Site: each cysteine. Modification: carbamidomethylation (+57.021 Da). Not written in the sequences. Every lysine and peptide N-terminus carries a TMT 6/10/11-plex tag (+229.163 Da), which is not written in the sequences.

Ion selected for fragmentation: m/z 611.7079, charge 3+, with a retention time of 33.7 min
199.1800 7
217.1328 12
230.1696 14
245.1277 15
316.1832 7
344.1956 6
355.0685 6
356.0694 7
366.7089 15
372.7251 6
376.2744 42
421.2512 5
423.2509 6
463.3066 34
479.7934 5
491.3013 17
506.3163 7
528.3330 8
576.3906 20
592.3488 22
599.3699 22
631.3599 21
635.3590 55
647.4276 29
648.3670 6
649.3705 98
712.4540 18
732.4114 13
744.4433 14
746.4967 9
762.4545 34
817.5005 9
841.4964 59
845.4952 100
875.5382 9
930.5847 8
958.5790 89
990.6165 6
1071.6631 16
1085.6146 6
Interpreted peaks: 376.2744 y1 +K | 491.3013 y2 +D | 592.3488 y3 +T | 649.3705 y4 +G | 762.4545 y5 +L | 875.5382 y6 +I | 506.3163 b2 +LY | 635.3590 b3 +E | 732.4114 b4 +P | 845.4952 b5 +I | 958.5790 b6 +L | 1071.6631 b7 +I | 631.3599 y4-18 | 316.1832 y4-18^2+ | 744.4433 y5-18 | 372.7251 y5-18^2+ | 817.5005 a5 | 930.5847 a6 | 230.1696 intact tag
Match: LYEPILILGTDK 99%
Mods: only the fixed ones; Molecular formula: C81[13C]8H147N15[15N]2O23; Calculated monoisotopic mass: 1832.1065 Da; Explained intensity: 66%; Backbone bonds with an ion: 10 of 11; Protein's organism: Chaetomium thermophilum; Neutral mass: 1832.102 Da
Likely co-fragmented peptide: ALNALEPFVALSK [z=3] - 463.3066 y2 | 528.3330 b3 | 576.3906 y3 | 599.3699 b4 | 647.4276 y4 | 712.4540 b5 | 746.4967 y5 | 841.4964 b6 | 990.6165 y7 | 1085.6146 b8

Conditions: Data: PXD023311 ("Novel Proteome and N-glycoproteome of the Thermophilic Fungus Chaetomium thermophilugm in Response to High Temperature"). Sample from Thermochaetoides thermophila. Conditions of this sample: strain: CGMCC 3.17990; material: mycelium; medium: CCM medium; time: 3 days growth; temperature: 30, 50 and 55 °C mixed in one TMT set; fraction: 4. The digest was prepared with trypsin. How were the spectra acquired? On Q Exactive Plus, using HCD.